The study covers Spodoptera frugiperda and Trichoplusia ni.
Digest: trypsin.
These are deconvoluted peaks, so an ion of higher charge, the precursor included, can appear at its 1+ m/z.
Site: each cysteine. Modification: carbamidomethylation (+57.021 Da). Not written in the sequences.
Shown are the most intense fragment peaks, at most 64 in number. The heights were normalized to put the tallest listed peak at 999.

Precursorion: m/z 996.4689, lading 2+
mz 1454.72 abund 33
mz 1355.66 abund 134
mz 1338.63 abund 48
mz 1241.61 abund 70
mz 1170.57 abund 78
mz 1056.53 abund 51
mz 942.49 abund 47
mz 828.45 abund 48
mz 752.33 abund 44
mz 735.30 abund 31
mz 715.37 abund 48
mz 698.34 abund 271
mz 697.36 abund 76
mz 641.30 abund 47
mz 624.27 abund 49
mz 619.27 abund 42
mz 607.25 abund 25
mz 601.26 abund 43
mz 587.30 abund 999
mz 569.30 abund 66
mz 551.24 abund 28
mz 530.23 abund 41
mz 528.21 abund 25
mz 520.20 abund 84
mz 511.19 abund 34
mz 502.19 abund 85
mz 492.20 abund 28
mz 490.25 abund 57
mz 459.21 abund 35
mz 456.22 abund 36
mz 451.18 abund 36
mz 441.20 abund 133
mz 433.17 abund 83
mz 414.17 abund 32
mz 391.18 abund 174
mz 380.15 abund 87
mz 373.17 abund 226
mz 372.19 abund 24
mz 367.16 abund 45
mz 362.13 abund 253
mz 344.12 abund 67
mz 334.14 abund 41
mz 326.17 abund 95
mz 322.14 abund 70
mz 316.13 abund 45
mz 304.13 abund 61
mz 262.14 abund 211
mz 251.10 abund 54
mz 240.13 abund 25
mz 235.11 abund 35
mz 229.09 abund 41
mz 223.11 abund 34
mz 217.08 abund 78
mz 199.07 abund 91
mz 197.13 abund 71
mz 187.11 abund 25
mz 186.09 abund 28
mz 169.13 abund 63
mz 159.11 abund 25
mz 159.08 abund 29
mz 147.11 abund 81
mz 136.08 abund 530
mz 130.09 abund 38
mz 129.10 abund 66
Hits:
1) ESYASVNANNNIQPVEDK	firm, 99%
Precursor mass error: +0.0 ppm
Matched intensity: 87%
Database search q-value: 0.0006
Measured neutral mass: 1990.923 Da
Residues the ladder does not order: E1-S2
What each peak is:
mz 1454.72 abund 33 y13
mz 1355.66 abund 134 y12
mz 1338.63 abund 48 y12-17
mz 1241.61 abund 70 y11
mz 1170.57 abund 78 y10
mz 1056.53 abund 51 y9
mz 942.49 abund 47 y8
mz 828.45 abund 48 y7
mz 752.33 abund 44 ?
mz 735.30 abund 31 ?
mz 715.37 abund 48 y6
mz 698.34 abund 271 y6-17
mz 697.36 abund 76 y6-18
mz 641.30 abund 47 ?
mz 624.27 abund 49 ?
mz 619.27 abund 42 b6-18
mz 607.25 abund 25 ?
mz 601.26 abund 43 ?
mz 587.30 abund 999 y5
mz 569.30 abund 66 y5-18
mz 551.24 abund 28 ?
mz 530.23 abund 41 ?
mz 528.21 abund 25 ?
mz 520.20 abund 84 b5-18
mz 511.19 abund 34 ?
mz 502.19 abund 85 ?
mz 492.20 abund 28 ?
mz 490.25 abund 57 y4
mz 459.21 abund 35 ?
mz 456.22 abund 36 int(NNNI)
mz 451.18 abund 36 b4
mz 441.20 abund 133 int(PVED)
mz 433.17 abund 83 b4-18
mz 414.17 abund 32 int(NANN)
mz 391.18 abund 174 y3
mz 380.15 abund 87 b3
mz 373.17 abund 226 y3-18
mz 372.19 abund 24 int(ASVN)
mz 367.16 abund 45 ?
mz 362.13 abund 253 b3-18
mz 344.12 abund 67 ?
mz 334.14 abund 41 ?
mz 326.17 abund 95 int(PVE)
mz 322.14 abund 70 int(SYA)
mz 316.13 abund 45 ?
mz 304.13 abund 61 int(SYA-18)
mz 262.14 abund 211 y2
mz 251.10 abund 54 int(SY)
mz 240.13 abund 25 ?
mz 235.11 abund 35 int(YA)
mz 229.09 abund 41 int(NN)
mz 223.11 abund 34 int(SY-28)
mz 217.08 abund 78 b2
mz 199.07 abund 91 b2-18
mz 197.13 abund 71 int(PV)
mz 187.11 abund 25 int(SV)
mz 186.09 abund 28 int(NA)
mz 169.13 abund 63 int(PV-28)
mz 159.11 abund 25 int(SV-28)
mz 159.08 abund 29 int(AS)
mz 147.11 abund 81 y1
mz 136.08 abund 530 imm(Y)
mz 130.09 abund 38 y1-17
mz 129.10 abund 66 y1-18